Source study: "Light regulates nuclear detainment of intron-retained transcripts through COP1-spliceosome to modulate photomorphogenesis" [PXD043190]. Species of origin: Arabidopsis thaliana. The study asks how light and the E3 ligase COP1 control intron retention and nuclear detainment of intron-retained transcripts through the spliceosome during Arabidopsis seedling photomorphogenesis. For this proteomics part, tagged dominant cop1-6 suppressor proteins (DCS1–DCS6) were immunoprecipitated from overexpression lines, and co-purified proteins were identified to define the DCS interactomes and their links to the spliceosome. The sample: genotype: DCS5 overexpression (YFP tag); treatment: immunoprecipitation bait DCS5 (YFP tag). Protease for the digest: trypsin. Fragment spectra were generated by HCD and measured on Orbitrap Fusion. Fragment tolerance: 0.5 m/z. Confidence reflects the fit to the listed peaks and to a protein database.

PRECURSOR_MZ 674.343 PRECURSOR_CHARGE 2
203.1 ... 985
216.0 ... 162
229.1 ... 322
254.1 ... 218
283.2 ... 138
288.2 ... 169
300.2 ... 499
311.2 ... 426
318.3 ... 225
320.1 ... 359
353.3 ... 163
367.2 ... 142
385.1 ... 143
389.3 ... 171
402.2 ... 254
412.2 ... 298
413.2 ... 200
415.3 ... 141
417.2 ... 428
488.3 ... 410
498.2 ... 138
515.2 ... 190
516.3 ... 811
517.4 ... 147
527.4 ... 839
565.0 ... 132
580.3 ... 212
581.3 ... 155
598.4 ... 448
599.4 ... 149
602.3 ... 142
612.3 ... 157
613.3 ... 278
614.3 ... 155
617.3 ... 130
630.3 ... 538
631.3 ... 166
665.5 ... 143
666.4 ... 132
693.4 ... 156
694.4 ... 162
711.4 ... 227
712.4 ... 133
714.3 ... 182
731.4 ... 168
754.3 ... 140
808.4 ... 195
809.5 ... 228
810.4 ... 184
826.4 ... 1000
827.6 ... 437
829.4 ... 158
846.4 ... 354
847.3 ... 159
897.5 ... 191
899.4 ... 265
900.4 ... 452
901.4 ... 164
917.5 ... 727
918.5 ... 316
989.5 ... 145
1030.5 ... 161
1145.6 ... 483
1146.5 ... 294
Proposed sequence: VGYPVNTDALDAL, firm
PTMs: none
Molecular formula: C60H94N14O21
Calculated mass: 1346.6718 Da
Intensity explained: 50%
Cleavages seen: 9 of 12
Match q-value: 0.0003
Precursor neutral mass: 1346.671 Da
Residues the ladder does not order: V1-Y3, A12-L13
Peak annotations: 203.1 y2 | 318.3 y3 | 320.1 b3 | 417.2 b4 | 488.3 a5 | 498.2 b5-18 | 516.3 b5 | 517.4 b5 M+1 | 602.3 a6 | 612.3 b6-18 | 613.3 b6-17 | 617.3 y6 | 630.3 b6 | 631.3 b6 M+1 | 665.5 precursor-18^2 | 714.3 b7-17 | 731.4 b7 | 829.4 b8-17 | 846.4 b8 | 847.3 b8 M+1 | 899.4 b9-18 | 900.4 b9-17 | 901.4 b9-17 M+1 | 917.5 b9 | 918.5 b9 M+1 | 1030.5 b10 | 1145.6 b11 | 1146.5 b11 M+1